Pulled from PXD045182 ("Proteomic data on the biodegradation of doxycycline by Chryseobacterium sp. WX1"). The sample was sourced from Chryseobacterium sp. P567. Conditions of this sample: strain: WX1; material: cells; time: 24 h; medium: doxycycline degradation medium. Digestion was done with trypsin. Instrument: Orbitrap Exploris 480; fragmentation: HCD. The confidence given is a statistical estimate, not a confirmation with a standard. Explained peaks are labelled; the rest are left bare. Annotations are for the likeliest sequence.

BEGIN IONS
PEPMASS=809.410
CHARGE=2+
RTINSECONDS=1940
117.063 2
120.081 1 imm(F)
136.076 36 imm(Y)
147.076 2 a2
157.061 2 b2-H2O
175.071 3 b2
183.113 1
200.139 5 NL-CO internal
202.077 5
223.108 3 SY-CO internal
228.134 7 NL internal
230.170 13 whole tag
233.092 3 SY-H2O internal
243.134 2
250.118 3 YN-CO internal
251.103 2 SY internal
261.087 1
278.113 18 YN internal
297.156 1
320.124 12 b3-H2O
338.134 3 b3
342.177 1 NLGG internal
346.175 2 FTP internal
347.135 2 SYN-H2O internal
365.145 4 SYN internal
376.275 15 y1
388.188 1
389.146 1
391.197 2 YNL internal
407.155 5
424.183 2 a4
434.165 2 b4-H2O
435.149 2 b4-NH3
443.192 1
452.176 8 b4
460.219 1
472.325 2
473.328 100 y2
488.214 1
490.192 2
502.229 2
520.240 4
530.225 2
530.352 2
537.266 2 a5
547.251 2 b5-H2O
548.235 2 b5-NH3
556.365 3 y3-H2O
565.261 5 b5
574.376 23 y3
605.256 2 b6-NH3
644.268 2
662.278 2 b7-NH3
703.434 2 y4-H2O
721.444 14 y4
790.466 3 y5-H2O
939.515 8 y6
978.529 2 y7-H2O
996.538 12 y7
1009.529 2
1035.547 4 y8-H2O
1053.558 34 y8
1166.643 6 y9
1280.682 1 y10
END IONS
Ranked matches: {"SSYNLGGMSFTPK[+229.1629]": "firm"}
Bond coverage: 10 of 12